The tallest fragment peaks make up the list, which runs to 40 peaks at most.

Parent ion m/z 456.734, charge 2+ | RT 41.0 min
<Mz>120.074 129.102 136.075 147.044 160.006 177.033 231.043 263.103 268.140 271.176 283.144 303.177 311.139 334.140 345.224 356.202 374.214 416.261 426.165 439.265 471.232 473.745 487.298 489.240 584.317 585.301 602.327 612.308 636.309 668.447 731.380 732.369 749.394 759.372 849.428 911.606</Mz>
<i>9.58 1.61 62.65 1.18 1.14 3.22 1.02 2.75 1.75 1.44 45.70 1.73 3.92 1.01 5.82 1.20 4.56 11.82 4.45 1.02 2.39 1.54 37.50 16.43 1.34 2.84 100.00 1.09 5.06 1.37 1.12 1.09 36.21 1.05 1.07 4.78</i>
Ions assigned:
345.22: y3
416.26: y4
487.30: y5
602.33: y6
749.39: y7
311.14: b2
426.17: b3
271.18: y2-NH3
584.32: y6-H2O
585.30: y6-NH3
731.38: y7-H2O
732.37: y7-NH3
283.14: a2
263.10: FD internal
334.14: FDA internal
356.20: AAGR internal
136.08: imm. Y
Top candidate: YFDAAGRL
Est. probability: 99%
Modified residues: none
Monoisotopic mass: 911.4501 Da
Protein match: Glutathione S-transferase LANCL1 (LANCL1, O43813)
Protein positions: 21-28
Observed mass: 911.453 Da
Order not shown by the fragments: G6-L8

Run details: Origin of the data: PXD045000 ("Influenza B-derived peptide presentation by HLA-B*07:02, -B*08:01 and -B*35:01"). The sample under study is from Homo sapiens. Sample details: strain: C1R.B*35:01; material: B-lymphoblastoid cells; genotype: transfected with HLA-B*35:01; treatment: uninfected; extract: HLA class I peptides immunopurified with W6/32 antibody; fraction: pool 7. No digest: the peptides were measured without adding a protease. What were the spectra measured on? Q Exactive.